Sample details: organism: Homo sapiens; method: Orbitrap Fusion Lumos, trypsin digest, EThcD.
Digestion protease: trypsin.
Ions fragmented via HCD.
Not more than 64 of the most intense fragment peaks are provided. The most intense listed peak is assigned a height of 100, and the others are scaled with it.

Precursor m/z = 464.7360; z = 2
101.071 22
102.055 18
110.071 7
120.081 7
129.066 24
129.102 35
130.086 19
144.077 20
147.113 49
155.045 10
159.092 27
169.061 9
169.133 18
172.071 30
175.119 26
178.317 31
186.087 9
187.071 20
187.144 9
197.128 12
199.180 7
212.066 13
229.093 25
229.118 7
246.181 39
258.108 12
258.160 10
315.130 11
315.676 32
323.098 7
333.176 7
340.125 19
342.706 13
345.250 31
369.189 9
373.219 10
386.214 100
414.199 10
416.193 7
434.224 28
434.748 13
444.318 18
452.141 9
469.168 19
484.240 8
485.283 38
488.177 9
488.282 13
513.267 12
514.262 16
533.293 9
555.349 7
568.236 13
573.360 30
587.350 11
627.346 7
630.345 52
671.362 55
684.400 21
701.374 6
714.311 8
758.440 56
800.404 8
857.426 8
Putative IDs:
  AGEWVPNR - firm, 99%
Elemental formula: C41H61N13O12 | Monoisotopic mass: 927.4563 Da | Precursor error: +1.3 ppm | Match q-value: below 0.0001
Interpreted peaks:
- 175.119: y1 +R
- 386.214: y3 +PN
- 485.283: y4 +V
- 671.362: y5 +W
- 800.404: y6 +E
- 857.426: y7 +G
- 129.066: b2 +AG
- 258.108: b3 +E
- 369.189: y3-NH3
- 101.071: a2
- 102.055: imm. E
- 159.092: imm. W
Likely interfering peptide: EGLPVTADK (2+), giving y1 147.113, b2 187.071, y3 333.176, y4 434.224, y5 533.293, y6 630.345